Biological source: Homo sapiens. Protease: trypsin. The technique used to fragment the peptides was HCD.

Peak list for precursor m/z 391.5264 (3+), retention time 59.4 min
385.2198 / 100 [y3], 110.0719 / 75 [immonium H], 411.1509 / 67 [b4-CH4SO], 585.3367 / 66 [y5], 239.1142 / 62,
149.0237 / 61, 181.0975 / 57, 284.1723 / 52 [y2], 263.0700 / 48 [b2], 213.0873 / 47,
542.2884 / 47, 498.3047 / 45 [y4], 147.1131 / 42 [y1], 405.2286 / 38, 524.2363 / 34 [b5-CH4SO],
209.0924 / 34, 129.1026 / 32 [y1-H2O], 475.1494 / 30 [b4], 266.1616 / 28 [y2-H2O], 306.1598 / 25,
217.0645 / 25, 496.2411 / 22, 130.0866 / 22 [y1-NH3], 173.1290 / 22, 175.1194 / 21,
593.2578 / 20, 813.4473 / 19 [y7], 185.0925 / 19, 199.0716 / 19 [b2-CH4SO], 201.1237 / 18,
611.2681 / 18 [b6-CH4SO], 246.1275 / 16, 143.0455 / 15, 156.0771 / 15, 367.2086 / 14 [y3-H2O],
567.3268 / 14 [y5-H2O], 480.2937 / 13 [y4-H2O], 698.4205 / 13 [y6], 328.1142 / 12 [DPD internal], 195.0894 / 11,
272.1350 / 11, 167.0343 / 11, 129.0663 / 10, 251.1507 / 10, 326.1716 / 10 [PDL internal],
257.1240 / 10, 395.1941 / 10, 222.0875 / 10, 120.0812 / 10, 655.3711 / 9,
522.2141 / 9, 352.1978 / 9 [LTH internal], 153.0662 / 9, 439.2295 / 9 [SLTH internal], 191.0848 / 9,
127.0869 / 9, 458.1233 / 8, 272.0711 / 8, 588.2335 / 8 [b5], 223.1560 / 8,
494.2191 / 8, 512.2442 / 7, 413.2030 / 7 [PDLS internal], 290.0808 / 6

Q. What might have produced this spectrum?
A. M[+15.9949]DPDLSLTHK
Match confidence: 99%

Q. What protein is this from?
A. Chromodomain-helicase-DNA-binding protein 1 (CHD1, O14646), residues 1278 to 1287.

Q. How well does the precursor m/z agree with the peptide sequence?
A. We calculate m/z 391.5254, so the error is +2.6 ppm.

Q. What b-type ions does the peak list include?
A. b2, b4 and b5.